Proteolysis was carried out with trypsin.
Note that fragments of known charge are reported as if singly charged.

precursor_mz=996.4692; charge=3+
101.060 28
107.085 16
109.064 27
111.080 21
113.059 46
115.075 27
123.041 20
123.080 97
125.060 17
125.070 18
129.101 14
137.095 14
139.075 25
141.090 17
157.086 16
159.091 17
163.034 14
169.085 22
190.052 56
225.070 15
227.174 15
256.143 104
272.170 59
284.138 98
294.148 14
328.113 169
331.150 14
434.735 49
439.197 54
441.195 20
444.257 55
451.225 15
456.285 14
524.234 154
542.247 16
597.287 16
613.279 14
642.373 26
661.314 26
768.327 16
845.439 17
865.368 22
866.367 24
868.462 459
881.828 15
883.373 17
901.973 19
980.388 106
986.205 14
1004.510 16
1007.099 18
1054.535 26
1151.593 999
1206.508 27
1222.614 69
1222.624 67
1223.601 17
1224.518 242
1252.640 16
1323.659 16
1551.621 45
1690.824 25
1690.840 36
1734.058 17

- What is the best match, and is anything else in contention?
  LLDDGFGM(+15.99)DPFPDDLTAPWPEWALPR
Confidence: 99%
Runners-up: none

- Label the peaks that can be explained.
  272.170 (y2), 456.285 (y4), 642.373 (y5), 868.462 (y7), 434.735 (y7^2), 1054.535 (y8), 1151.593 (y9), 1222.624 (y10), 1323.659 (y11), 227.174 (b2), 661.314 (b6), 865.368 (b8), 980.388 (b9), 1224.518 (b11), 1551.621 (b14), 1206.508 (b11-H2O), 256.143 (int(PW-CO)), 284.138 (int(PW)), 328.113 (int(PDD)), 441.195 (int(PDDL)), 613.279 (int(PDDLTA)), 159.091 (imm W), 866.367 (b8 isotope)

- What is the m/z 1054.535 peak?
  That peak, m/z 1054.535, is y8: the last 8 residues (WPEWALPR), charge 1+.